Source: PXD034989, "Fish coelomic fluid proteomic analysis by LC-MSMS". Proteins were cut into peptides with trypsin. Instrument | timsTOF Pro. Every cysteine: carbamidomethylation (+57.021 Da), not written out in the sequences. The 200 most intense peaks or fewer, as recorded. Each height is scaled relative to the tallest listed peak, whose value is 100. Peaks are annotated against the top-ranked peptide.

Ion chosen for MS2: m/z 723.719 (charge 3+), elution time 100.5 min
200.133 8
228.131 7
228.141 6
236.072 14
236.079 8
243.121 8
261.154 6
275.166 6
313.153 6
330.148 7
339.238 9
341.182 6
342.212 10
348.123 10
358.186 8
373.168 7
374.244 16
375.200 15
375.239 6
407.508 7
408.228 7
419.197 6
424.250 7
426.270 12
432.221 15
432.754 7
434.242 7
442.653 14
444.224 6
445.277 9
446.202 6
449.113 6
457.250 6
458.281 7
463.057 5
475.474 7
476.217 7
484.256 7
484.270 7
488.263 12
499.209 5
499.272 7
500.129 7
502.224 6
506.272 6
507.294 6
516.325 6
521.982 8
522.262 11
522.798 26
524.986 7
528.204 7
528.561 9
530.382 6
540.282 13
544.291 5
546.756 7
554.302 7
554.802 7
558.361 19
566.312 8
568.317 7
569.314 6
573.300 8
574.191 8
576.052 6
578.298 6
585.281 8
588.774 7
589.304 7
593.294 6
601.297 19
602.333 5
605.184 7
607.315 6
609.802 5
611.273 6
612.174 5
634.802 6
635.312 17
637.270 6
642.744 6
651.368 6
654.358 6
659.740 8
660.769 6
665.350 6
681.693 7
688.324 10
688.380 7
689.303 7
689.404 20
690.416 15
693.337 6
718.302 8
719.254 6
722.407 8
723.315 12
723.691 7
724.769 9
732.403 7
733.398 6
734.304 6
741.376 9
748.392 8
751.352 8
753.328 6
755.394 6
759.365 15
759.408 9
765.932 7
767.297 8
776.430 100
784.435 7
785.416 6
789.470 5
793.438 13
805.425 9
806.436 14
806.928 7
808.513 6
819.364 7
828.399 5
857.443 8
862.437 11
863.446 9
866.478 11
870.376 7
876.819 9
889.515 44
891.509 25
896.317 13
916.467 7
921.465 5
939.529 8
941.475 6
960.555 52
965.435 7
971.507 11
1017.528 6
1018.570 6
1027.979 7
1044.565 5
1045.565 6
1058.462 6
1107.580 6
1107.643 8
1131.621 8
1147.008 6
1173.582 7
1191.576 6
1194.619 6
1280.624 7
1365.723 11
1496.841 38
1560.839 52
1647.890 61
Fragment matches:
- 275.166: y3 +GAK
- 374.244: y4 +V
- 445.277: y5 +A
- 558.361: y6 +L
- 689.404: y7 +M
- 776.430: y8 +S
- 889.515: y9 +L
- 960.555: y10 +A
- 1107.580: y11 +M(ox)
- 554.302: y11++
- 1194.619: y12 +S
- 654.358: y13++ +I
- 732.403: y15++ +VG
- 1560.839: y16 +P
- 1647.890: y17 +S
- 971.507: y19++ +FF
- 228.131: b2 +NI
- 375.200: b3 +F
- 522.262: b4 +F
- 805.425: b7 +SPV
- 862.437: b8 +G
- 1280.624: b12
- 759.408: y8-NH3
- 589.304: y12-NH3++
- 1496.841: y16-CH4SO
- 1044.565: b10-H2O
- 1191.576: b11-H2O
- 341.182: internal SPVG
- 408.228: internal IFF
- 419.197: internal ISM(ox)A
- 601.297: internal PVGISM(ox)
- 554.802: y11++ M+1
- 863.446: b8 M+1
- 1045.565: b10-H2O M+1
Peptide call: NIFFSPVGISM(ox)ALSMLAVGAK [99%]
Mods: oxidation on M11
Elemental formula: C99H161N23O27S2
Calculated monoisotopic mass: 2168.1374 Da
Explained intensity: 38%
Precursor neutral mass: 2168.135 Da